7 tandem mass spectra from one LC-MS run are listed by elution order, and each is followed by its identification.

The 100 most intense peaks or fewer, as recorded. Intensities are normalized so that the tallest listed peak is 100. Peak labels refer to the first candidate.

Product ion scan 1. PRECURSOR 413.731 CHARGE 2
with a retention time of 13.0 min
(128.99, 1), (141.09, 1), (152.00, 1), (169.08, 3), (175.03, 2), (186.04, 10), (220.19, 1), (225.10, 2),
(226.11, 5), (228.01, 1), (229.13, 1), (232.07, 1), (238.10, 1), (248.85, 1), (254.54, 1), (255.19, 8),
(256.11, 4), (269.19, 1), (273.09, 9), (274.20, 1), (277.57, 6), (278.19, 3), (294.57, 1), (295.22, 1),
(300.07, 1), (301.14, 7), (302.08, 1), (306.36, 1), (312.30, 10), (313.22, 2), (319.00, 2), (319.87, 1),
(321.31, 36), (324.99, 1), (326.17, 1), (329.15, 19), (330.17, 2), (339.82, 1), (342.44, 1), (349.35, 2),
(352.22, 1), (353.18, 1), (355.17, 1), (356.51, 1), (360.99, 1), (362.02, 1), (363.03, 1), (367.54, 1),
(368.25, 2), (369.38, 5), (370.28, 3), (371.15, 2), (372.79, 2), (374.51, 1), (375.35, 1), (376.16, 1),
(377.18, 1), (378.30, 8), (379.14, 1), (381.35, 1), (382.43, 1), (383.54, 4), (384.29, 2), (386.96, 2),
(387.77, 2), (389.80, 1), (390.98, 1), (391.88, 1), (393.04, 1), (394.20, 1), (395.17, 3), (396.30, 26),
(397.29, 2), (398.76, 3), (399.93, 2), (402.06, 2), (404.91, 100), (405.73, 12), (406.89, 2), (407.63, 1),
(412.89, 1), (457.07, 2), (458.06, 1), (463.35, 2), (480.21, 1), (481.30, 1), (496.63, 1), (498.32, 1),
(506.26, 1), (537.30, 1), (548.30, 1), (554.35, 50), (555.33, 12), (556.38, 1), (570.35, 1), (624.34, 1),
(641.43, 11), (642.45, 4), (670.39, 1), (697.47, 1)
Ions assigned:
b2-NH3: 169.08
b2: 186.04
b3-H2O: 255.19
b3: 273.09
y6-H2O 2+ or y3-NH3: 312.30
y6 2+: 321.31
y3: 329.15
y7 2+: 378.30
prec-H2O 2+: 404.91
y5: 554.35
y5 isotope: 555.33
y6: 641.43
y6 isotope: 642.45
Hits:
- ANSPKPGR, 99%

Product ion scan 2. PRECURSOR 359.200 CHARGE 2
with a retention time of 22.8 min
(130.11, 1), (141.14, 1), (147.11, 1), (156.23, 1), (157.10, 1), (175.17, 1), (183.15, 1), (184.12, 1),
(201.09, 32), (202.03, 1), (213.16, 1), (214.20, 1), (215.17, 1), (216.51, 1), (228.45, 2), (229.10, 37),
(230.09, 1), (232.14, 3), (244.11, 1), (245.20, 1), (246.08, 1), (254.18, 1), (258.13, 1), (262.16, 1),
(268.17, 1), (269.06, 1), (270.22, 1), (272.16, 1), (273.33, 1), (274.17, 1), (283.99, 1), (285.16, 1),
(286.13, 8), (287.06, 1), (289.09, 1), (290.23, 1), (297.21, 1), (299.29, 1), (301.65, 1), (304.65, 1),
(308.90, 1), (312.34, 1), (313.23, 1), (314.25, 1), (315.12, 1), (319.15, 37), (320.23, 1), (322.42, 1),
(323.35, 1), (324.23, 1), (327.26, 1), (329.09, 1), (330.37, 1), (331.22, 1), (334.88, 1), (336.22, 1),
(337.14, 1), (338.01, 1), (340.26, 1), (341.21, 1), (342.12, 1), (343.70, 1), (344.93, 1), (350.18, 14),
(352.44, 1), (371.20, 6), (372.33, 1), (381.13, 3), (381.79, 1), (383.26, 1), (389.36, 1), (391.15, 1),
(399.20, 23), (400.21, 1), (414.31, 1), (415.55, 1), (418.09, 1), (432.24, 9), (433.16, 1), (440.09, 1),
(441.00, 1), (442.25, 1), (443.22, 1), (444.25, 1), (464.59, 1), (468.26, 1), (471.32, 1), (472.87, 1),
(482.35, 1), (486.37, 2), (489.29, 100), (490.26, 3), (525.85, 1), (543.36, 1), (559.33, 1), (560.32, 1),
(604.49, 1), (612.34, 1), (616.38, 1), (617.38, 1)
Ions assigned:
a2: 201.09
b2: 229.10
y2: 232.14
b3: 286.13
y3: 319.15
prec-H2O 2+: 350.18
a4: 371.20
b4-H2O: 381.13
b4: 399.20
b4 isotope: 400.21
y4: 432.24
y4 isotope: 433.16
b5: 486.37
y5: 489.29
y5 isotope: 490.26
Hits:
- DLGISGR, 99%

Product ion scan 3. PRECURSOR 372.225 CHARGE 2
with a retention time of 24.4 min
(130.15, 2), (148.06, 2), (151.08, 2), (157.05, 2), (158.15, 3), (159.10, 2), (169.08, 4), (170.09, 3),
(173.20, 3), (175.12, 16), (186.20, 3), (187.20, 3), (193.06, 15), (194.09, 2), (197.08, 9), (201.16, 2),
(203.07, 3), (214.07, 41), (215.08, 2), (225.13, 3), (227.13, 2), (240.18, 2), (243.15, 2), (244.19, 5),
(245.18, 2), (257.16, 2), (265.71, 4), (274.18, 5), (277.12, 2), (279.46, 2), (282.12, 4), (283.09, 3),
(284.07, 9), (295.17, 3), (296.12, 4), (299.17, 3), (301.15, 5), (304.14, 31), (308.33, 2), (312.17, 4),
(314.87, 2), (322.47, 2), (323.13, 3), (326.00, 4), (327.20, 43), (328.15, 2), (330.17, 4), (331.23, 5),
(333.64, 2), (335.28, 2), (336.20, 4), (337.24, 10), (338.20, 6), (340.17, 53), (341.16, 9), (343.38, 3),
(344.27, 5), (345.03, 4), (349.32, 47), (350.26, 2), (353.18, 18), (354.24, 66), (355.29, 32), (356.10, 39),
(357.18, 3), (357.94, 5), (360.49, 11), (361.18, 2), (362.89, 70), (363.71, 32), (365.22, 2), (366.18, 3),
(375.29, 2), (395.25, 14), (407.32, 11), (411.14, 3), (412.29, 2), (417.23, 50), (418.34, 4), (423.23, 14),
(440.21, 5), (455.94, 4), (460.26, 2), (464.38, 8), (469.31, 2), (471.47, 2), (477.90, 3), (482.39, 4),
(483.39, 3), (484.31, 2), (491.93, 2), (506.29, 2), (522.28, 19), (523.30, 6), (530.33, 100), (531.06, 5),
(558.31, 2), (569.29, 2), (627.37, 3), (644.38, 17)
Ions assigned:
y1: 175.12
a3: 186.20
b3-NH3: 197.08
b3: 214.07
y2: 304.14
b4: 327.20
prec-H2O 2+: 362.89
y3: 417.23
y3 isotope: 418.34
b5: 440.21
y4: 530.33
y6-NH3: 627.37
y6: 644.38
Hits:
- VGGLLER, 98%

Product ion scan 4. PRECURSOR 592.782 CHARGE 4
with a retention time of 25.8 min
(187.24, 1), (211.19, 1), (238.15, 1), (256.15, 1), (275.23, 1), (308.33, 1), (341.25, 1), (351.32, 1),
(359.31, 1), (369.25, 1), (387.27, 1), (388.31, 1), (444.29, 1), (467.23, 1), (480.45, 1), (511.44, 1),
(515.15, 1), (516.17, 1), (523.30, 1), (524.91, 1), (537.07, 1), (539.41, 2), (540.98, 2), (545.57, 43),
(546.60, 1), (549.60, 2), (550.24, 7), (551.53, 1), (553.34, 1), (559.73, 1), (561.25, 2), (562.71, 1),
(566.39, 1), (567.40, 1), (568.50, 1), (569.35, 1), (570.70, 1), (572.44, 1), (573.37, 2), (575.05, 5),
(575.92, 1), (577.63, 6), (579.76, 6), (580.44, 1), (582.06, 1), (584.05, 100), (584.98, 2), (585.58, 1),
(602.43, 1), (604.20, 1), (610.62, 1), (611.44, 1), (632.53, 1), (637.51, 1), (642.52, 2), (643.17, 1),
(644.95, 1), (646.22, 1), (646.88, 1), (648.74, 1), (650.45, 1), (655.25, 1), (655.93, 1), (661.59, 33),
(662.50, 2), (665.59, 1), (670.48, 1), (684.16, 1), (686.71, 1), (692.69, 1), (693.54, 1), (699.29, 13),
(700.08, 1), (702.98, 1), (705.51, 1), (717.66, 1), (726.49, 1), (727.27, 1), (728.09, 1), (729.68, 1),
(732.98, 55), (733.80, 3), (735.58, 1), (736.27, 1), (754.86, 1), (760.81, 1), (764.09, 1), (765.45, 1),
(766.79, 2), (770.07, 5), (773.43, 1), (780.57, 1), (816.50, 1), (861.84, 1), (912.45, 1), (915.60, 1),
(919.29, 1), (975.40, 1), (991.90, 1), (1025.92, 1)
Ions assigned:
y9 2+: 539.41
y14 3+: 561.25
y10 2+: 575.05
y16 3+: 642.52
y17 3+: 661.59
y18 3+: 699.29
y19 3+: 732.98
Hits:
- ATTIGDEDRNFAGSC(cam)YVHVQK, 90%

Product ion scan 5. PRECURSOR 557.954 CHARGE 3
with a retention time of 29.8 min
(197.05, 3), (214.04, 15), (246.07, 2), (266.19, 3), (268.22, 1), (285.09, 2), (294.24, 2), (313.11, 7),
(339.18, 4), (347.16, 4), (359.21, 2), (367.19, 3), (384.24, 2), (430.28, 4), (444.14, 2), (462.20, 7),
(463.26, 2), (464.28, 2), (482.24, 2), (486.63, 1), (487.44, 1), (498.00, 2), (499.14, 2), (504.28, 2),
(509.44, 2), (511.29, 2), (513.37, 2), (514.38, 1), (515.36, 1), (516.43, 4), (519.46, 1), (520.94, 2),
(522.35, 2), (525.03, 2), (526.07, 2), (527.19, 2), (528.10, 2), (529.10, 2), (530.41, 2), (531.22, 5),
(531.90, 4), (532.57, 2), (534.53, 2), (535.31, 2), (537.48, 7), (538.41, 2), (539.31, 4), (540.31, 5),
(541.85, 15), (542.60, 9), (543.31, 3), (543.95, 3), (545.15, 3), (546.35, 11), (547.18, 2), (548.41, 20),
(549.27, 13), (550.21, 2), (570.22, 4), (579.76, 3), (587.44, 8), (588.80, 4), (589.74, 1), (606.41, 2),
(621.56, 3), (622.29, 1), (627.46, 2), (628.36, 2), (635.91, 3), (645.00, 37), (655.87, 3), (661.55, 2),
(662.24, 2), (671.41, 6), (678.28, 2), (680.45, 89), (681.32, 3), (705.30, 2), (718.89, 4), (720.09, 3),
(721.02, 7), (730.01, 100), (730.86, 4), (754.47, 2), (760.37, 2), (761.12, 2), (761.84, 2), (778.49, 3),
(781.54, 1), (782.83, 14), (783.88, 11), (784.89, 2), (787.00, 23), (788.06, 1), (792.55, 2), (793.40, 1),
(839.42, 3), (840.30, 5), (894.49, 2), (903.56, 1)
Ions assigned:
b2: 214.04
b3: 313.11
y5: 531.22
b6: 570.22
y11 2+: 587.44
y12 2+: 645.00
y6: 678.28
y13 2+: 680.45
y14 2+: 730.01
y15 2+: 787.00
Hits:
- VNVADAAHTDFTAIAR, 99%

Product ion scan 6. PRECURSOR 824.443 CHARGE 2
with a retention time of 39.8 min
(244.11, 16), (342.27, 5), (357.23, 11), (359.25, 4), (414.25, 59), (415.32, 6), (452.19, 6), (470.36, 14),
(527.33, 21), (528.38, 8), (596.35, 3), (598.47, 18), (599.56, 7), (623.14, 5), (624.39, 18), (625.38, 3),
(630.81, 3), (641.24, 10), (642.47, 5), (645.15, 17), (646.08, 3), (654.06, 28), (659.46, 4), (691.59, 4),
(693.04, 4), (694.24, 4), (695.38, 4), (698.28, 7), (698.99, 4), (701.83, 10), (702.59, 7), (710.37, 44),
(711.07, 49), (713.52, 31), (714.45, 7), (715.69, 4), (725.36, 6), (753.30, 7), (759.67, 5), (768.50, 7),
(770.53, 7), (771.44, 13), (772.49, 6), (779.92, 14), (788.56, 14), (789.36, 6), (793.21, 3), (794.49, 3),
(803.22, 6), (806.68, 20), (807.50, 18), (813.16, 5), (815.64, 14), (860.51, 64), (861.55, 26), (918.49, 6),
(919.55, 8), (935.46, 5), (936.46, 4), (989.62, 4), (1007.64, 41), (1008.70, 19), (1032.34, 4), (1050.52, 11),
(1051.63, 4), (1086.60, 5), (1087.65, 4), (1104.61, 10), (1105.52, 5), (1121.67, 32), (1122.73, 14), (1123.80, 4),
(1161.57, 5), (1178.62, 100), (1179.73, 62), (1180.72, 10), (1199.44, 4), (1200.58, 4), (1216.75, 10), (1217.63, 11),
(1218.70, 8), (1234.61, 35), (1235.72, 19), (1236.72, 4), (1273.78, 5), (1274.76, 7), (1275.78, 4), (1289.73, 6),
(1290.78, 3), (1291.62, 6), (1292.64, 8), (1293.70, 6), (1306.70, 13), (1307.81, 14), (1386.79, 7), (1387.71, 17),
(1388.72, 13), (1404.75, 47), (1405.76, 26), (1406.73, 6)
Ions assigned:
y2: 244.11
b3: 342.27
y3 or y7 2+: 357.23
y4: 414.25
y4 isotope: 415.32
b4-H2O: 452.19
b4: 470.36
b5 or y5: 527.33
y6: 598.47
y6 isotope: 599.56
b6-NH3: 624.39
b6-NH3 isotope: 625.38
b6: 641.24
y12 2+: 654.06
y7-H2O: 695.38
y13 2+: 710.37
y7: 713.52
y7 isotope: 714.45
b7-NH3: 771.44
b7-NH3 isotope: 772.49
b7: 788.56
prec-H2O 2+: 815.64
y8: 860.51
y8 isotope: 861.55
b8-NH3: 918.49
b8: 935.46
b8 isotope: 936.46
y9-H2O: 989.62
y9: 1007.64
y9 isotope: 1008.70
b9: 1050.52
b9 isotope: 1051.63
y10-NH3 or b10-NH3: 1104.61
y10: 1121.67
y10 isotope: 1122.73
y11-NH3: 1161.57
y11: 1178.62
y11 isotope: 1179.73
b11-NH3: 1217.63
b11-NH3 isotope: 1218.70
b11: 1234.61
b11 isotope: 1235.72
y12-NH3: 1289.73
y12-NH3 isotope: 1290.78
b12: 1291.62
y12: 1306.70
b13-H2O: 1386.79
b13-NH3: 1387.71
b13-NH3 isotope: 1388.72
b13: 1404.75
b13 isotope: 1405.76
Hits:
- IDLQGNFFDAIGLPK, 99%

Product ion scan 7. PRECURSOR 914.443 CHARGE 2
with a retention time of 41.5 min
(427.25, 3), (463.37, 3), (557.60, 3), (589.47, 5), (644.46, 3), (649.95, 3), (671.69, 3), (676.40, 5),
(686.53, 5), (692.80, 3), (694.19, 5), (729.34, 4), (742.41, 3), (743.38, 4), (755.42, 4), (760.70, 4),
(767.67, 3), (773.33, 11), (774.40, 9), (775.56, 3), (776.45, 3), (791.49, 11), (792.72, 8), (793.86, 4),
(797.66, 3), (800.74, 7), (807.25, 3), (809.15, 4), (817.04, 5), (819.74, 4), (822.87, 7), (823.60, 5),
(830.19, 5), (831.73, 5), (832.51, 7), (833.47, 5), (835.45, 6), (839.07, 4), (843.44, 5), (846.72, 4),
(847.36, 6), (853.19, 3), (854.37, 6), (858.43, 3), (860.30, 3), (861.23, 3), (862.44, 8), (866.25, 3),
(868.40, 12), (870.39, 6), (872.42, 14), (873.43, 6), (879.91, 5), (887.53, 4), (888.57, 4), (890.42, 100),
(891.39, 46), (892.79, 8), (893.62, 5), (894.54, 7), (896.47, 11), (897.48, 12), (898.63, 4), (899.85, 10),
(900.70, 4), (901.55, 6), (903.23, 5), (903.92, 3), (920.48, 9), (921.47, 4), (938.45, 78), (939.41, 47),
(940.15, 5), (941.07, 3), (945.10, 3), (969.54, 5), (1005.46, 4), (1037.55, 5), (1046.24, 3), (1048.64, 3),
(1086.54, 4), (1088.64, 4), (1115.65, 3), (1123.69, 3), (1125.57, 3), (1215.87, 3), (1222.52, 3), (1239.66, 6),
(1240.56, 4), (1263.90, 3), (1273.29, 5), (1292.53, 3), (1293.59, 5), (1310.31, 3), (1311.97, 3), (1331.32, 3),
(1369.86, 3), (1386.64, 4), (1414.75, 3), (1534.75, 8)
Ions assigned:
b6: 589.47
b7: 676.40
y6: 742.41
b8-H2O: 773.33
b8: 791.49
a9: 862.44
b9-H2O: 872.42
b9-H2O isotope: 873.43
b9: 890.42
b9 isotope: 891.39
y8-H2O: 920.48
y8: 938.45
y8 isotope: 939.41
b10-H2O: 969.54
y9: 1037.55
b11: 1086.54
y11: 1239.66
y11 isotope: 1240.56
y12-NH3: 1293.59
b14: 1386.64
Hits:
- LDAAFASDVPVQTAFEF, 90%

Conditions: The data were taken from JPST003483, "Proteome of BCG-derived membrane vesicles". The sample originates from Mycobacterium tuberculosis variant bovis BCG. The proteomes of membrane vesicles (extracellular vesicles) from Mycobacterium bovis BCG were compared between two culture conditions: static culture in Sauton's medium, used for vaccine production, and planktonic culture in Mueller-Hinton II broth. Two samples came from each condition. Sample details: strain: BCG; material: membrane vesicles; extract: SDS-PAGE in-gel tryptic digest. Cleaved with trypsin. Spectrometer: LTQ Orbitrap Velos Pro. Fragment m/z values are accurate only to about 0.5.